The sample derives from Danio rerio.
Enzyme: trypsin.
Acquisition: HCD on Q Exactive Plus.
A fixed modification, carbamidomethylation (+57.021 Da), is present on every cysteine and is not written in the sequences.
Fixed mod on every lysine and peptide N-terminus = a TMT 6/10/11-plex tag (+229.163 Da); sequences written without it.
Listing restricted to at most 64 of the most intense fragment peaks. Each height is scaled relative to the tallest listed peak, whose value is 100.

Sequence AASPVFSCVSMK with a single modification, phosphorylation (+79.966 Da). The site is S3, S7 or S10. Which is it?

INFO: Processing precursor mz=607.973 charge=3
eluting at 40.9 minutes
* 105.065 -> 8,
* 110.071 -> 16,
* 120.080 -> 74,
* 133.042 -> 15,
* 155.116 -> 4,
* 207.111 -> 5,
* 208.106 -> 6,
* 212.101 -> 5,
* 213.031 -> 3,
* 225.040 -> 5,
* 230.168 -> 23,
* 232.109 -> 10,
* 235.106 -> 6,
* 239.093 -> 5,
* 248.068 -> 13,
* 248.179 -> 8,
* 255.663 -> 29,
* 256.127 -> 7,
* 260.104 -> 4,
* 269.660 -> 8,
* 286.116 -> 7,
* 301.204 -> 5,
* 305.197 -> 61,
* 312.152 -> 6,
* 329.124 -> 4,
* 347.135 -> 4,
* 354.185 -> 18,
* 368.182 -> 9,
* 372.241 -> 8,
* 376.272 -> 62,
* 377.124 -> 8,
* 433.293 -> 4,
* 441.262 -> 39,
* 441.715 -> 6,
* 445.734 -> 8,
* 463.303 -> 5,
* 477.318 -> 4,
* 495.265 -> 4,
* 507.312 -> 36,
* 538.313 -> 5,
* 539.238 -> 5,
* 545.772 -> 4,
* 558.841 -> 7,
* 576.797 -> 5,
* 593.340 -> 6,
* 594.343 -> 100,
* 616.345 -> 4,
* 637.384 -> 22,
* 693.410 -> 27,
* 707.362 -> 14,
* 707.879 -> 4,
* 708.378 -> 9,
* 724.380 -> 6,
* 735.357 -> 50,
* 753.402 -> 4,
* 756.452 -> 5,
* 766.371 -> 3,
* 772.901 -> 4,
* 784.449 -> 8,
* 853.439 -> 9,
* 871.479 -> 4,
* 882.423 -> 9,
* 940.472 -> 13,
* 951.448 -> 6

Putting the modification on S3 matches b5 at 735.357, b6 at 882.423 and y6 at 940.472; putting it on S7 does not. Fits S3, not S10: y3 at 594.343, y4 at 693.410 and b5 at 735.357. S3 is the site: AAS[+79.9663]PVFSCVSMK.

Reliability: 0.99
Marked peaks: imm. F (120.080), imm. C(cam) (133.042), FS-CO internal (207.111), intact tag (230.168), CV-CO internal (232.109), FS internal (235.106), SC internal (248.068), CV internal (260.104), b1 (301.204), SCV-H2O internal (329.124), SCV internal (347.135), b2 (372.241), y1 (376.272), b3-H3PO4 (441.262), y2 (507.312), b4-H3PO4 (538.313), b3 (539.238), y3 (594.343), b5-H3PO4 (637.384), y4 (693.410), a5 (707.362), b5 (735.357), b6-H3PO4 (784.449), y5 (853.439), b7-H3PO4 (871.479), b6 (882.423), y6 (940.472), b7-H2O (951.448)